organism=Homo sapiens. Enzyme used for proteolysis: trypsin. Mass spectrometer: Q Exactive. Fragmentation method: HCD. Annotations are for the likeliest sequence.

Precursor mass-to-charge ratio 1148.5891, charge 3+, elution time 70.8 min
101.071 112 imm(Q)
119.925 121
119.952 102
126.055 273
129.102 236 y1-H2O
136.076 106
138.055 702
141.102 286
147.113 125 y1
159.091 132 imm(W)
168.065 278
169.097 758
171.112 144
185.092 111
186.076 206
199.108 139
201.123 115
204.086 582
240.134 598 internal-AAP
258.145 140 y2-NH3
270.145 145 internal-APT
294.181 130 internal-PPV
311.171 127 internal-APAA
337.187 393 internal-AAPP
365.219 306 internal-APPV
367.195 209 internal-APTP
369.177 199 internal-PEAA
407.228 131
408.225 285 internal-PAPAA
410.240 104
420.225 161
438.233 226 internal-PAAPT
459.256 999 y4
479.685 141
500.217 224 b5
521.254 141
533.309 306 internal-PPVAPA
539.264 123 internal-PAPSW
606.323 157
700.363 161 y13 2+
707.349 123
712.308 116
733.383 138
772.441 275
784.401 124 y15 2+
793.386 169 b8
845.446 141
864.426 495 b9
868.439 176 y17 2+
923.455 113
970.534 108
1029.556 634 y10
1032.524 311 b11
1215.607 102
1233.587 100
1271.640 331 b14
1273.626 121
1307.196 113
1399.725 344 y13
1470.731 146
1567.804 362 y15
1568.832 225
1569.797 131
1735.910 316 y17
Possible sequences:
  MPEAAPPVAPAPAAPTPAAPAPAPSWPLSSSVPSQK 90%
Elemental formula: C157H243N39O46S
Theoretical neutral mass: 3442.7595 Da
Precursor mass error: -4.1 ppm
Explained intensity: 56%
Cleavages seen: 11 of 35
Organism: Homo sapiens
Precursor neutral mass: 3442.745 Da
Order not fixed by the main ion series: M1-A5, P6-V8, P10-A11, P12-A14, P15-A19, P20-A21, P22-A23, P24-W26, P27-V32, P33-Q35